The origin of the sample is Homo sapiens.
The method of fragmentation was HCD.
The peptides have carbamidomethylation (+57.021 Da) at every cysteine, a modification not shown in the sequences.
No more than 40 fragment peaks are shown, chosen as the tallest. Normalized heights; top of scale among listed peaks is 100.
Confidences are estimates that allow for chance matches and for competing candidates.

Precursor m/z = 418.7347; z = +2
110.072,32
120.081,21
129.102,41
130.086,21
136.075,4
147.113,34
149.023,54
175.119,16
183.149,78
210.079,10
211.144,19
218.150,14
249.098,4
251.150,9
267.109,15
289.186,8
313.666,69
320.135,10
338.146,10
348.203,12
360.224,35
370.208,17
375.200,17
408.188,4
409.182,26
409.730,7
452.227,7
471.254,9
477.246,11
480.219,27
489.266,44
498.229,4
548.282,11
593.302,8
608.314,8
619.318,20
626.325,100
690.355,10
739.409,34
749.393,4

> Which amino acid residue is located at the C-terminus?
It is lysine (K).

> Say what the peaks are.
m/z 147.113: y1 +K
m/z 218.150: y2 +A
m/z 289.186: y3 +A
m/z 360.224: y4 +A
m/z 489.266: y5 +E
m/z 626.325: y6 +H
m/z 313.666: y6^2+
m/z 739.409: y7 +L
m/z 370.208: y7^2+
m/z 211.144: b2 +PL
m/z 348.203: b3 +H
m/z 477.246: b4 +E
m/z 548.282: b5 +A
m/z 619.318: b6 +A
m/z 690.355: b7 +A
m/z 129.102: y1-18
m/z 130.086: y1-17
m/z 471.254: y5-18
m/z 608.314: y6-18
m/z 183.149: a2
m/z 409.730: precursor-18^2+
m/z 249.098: internal HE-18
m/z 251.150: internal LH
m/z 267.109: internal HE
m/z 320.135: internal HEA-18
m/z 338.146: internal HEA
m/z 409.182: internal HEAA
m/z 110.072: H immonium

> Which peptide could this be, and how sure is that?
{"PLHEAAAK": "99%"}

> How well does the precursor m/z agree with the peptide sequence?
Referenced to the computed m/z of 418.7349, the error is -0.4 ppm.

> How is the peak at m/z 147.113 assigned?
Assignment for m/z 147.113: y1, i.e. the last residue (K), charge 1+.

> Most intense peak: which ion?
m/z 626.325: y6, the last 6 residues (HEAAAK), charge 1+.

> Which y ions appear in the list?
y1, y2, y3, y4, y5, y6 and y7.